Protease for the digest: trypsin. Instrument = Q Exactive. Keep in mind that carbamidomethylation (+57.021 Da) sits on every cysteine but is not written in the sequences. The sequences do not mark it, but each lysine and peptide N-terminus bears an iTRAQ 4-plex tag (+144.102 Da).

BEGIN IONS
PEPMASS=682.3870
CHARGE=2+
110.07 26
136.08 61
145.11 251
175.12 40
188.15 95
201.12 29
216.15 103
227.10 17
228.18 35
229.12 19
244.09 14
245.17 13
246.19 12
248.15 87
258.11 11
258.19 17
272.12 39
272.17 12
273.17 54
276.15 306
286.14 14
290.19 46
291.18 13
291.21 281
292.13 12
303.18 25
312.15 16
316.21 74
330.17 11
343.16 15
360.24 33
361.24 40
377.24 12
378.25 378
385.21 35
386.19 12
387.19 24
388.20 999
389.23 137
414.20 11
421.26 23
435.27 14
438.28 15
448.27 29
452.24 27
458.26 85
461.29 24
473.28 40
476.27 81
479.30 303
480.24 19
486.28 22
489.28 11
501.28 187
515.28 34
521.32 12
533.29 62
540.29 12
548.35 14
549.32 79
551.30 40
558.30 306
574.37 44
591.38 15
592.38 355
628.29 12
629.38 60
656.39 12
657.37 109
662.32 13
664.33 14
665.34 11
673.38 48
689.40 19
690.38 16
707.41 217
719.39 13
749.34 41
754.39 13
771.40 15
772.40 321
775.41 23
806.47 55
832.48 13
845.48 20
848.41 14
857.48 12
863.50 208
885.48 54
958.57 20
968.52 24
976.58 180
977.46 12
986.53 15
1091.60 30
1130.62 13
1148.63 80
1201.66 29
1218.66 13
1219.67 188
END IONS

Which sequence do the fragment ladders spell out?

The neutral mass calculated from the precursor m/z 682.3870 and charge 2+ is 1362.759 Da.

Reading the y ions from the C-terminus, with water plus a proton (19.018) as the start:
y1 291.21: +272.19 = K(+144.10)
y2 378.25: +87.04 = S
y3 479.30: +101.05 = T
y4 592.38: +113.08 = L/I
y5 707.41: +115.03 = D
y6 806.47: +99.06 = V
y7 863.50: +57.03 = G
y8 976.58: +113.08 = L/I
y9 1091.60: +115.02 = D
y10 1148.63: +57.03 = G
The gap from the last y ion to the whole peptide (MH+) is 215.14, which corresponds to A with the terminal +144.10

In the b series, reading runs from the N-terminus and begins at a proton (1.007):
b1 216.15: +215.14 = A with the terminal +144.10
b2 273.17: +57.02 = G
b3 388.20: +115.03 = D
b4 501.28: +113.08 = L/I
b5 558.30: +57.02 = G
b6 657.37: +99.07 = V
b7 772.40: +115.03 = D
b8 885.48: +113.08 = L/I
b9 986.53: +101.05 = T
The whole peptide (MH+ - H2O) lies 359.23 above the last b ion, matching a gap, perhaps K(+144.10) + S

AGDLGVDLTSK is the matched peptide, and its calculated mass is 1362.760 Da. The steps do not tell L from I, so the letters chosen there are not shown by the ladders.

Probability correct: 99%
Fragment matches: [(145.11, "tag ion"), (188.15, "a1"), (201.12, "int DL-CO"), (216.15, "b1"), (229.12, "int DL"), (245.17, "a2"), (272.12, "int GVD"), (273.17, "b2"), (291.21, "y1"), (312.15, "int DLT-H2O"), (330.17, "int DLT"), (343.16, "int GDLG"), (360.24, "y2-H2O"), (378.25, "y2"), (385.21, "int DLGV"), (388.20, "b3"), (461.29, "y3-H2O"), (473.28, "a4"), (479.30, "y3"), (501.28, "b4"), (540.29, "b5-H2O"), (558.30, "b5"), (574.37, "y4-H2O"), (592.38, "y4"), (629.38, "a6"), (657.37, "b6"), (673.38, "precursor-H2O²⁺"), (689.40, "y5-H2O"), (690.38, "y5-NH3"), (707.41, "y5"), (754.39, "b7-H2O"), (772.40, "b7"), (806.47, "y6"), (845.48, "y7-H2O"), (857.48, "a8"), (863.50, "y7"), (885.48, "b8"), (958.57, "y8-H2O"), (968.52, "b9-H2O"), (976.58, "y8"), (986.53, "b9"), (1091.60, "y9"), (1130.62, "y10-H2O"), (1148.63, "y10")]